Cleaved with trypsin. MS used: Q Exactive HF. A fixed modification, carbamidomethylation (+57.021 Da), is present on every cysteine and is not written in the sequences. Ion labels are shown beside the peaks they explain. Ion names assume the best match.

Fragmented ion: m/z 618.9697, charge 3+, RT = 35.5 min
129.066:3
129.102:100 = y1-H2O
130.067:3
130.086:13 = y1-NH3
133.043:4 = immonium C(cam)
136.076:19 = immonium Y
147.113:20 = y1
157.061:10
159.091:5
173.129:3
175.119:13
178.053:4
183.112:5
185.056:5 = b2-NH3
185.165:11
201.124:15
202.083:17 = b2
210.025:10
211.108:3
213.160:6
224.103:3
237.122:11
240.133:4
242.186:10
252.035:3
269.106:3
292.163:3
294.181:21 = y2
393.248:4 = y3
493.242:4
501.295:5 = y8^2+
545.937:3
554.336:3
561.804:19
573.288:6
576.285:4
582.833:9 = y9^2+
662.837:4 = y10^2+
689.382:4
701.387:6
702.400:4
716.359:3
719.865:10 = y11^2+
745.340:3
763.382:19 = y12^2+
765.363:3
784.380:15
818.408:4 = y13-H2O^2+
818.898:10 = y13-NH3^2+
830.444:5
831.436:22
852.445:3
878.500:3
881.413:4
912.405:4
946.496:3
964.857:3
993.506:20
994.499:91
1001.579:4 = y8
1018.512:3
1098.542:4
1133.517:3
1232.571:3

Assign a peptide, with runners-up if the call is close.
  SNQSNCYNQRPIVFK	99%